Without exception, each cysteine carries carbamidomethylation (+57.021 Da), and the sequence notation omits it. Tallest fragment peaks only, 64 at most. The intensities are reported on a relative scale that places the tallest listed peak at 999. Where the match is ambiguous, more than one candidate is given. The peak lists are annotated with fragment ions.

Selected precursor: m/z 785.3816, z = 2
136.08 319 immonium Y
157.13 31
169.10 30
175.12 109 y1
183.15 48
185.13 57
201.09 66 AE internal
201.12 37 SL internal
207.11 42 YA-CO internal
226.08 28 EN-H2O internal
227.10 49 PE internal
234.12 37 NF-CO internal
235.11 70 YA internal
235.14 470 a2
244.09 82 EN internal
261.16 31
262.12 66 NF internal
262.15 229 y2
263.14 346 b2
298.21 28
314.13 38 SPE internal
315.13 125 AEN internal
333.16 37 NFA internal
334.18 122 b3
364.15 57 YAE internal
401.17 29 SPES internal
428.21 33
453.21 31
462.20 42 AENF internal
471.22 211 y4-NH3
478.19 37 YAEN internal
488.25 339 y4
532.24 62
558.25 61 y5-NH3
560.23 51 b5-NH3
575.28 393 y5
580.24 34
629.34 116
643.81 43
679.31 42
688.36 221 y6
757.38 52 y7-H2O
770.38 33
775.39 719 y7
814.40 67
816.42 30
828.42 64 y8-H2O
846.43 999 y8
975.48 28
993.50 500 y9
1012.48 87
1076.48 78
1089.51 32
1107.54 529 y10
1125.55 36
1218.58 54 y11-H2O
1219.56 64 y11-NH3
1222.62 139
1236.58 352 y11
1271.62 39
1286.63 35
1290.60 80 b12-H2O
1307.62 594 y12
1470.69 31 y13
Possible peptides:
* VYAENFASLSPESR: 99%
PTMs: none
Mass error: +1.0 ppm
Cleavages seen: 12 of 13
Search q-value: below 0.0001
Residues the ladder does not order: P11-E12

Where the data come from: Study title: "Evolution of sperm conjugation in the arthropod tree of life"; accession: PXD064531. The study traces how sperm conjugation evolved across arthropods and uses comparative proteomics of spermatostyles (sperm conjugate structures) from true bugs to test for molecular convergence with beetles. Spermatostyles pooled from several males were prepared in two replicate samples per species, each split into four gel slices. Conditions of this sample: organism: Cuerna striata; material: spermatostyles (pooled from several males); extract: SDS-PAGE gel slice, in-gel tryptic digest; fraction: gel slice 2. The proteins had been digested by trypsin. The experiment used Orbitrap Fusion Lumos as its mass spectrometer.